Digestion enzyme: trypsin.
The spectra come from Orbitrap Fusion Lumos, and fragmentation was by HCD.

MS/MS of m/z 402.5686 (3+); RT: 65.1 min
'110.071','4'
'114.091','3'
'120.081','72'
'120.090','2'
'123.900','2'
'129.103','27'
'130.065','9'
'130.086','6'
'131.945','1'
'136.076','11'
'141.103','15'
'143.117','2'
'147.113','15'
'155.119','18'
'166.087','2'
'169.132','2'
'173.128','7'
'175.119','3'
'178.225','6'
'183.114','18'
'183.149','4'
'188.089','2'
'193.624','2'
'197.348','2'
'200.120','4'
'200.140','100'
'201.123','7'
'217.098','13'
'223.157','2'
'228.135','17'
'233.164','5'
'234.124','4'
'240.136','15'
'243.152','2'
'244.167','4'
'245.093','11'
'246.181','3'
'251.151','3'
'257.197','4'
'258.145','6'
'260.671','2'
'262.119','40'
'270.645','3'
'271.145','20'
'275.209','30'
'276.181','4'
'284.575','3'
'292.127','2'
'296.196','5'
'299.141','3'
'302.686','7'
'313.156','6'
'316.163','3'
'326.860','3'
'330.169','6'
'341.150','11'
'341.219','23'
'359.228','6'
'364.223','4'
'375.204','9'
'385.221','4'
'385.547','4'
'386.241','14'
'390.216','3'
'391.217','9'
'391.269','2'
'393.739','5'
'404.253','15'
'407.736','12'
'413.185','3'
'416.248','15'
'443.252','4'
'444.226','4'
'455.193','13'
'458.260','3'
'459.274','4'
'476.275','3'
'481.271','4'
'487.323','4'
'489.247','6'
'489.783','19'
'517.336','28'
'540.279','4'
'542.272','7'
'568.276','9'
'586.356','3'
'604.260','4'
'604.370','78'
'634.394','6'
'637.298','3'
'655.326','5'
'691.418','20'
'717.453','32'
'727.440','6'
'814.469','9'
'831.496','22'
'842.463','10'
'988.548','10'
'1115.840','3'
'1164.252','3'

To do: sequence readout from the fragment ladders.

The precursor ion at m/z 402.5686 carries charge 3+, so its neutral mass is 1204.684 Da.

y series, read from the C-terminus, beginning at water plus a proton (19.018):
y1 147.113: +128.095 = K
y2 275.209: +128.096 = K
y3 404.253: +129.044 = E
y4 517.336: +113.083 = L/I
y5 604.370: +87.034 = S
y6 717.453: +113.083 = L/I
y7 831.496: +114.043 = N
Between the last y ion and the whole peptide (MH+): 374.20 = a gap, not read here

b ions: N-terminus first, starting mass one proton (1.007):
b2 228.135: +227.128 = possibly A + R, or L/I + N, or Q + V (order not shown)
b3 375.204: +147.069 = F
b4 489.247: +114.043 = N

The steps fix [gap 227.128]FNLSLEKK, where a mass stands for residues that they leave open. L is written for L/I.

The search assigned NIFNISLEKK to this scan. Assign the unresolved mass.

The gap of 227.128 is NI, calculated 227.127.
Peptide mass: 1204.682 Da (calculated).

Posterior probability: 99%
Interpreted peaks:
147.113 y1
275.209 y2
404.253 y3
517.336 y4
604.370 y5
302.686 y5(2+)
717.453 y6
359.228 y6(2+)
831.496 y7
416.248 y7(2+)
489.783 y8(2+)
326.860 y8(3+)
228.135 b2
375.204 b3
489.247 b4
129.103 y1-H2O
130.086 y1-NH3
257.197 y2-H2O
386.241 y3-H2O
193.624 y3-H2O(2+)
586.356 y5-H2O
814.469 y7-NH3
407.736 y7-NH3(2+)
481.271 y8-NH3(2+)
200.140 a2
173.128 int(IS-CO)
183.114 int(IS-H2O)
201.123 int(IS)
234.124 int(FN-CO)
240.136 int(EK-H2O)
258.145 int(EK)
262.119 int(FN)
330.169 int(SLE)
443.252 int(ISLE)
458.260 int(SLEK)
120.081 imm F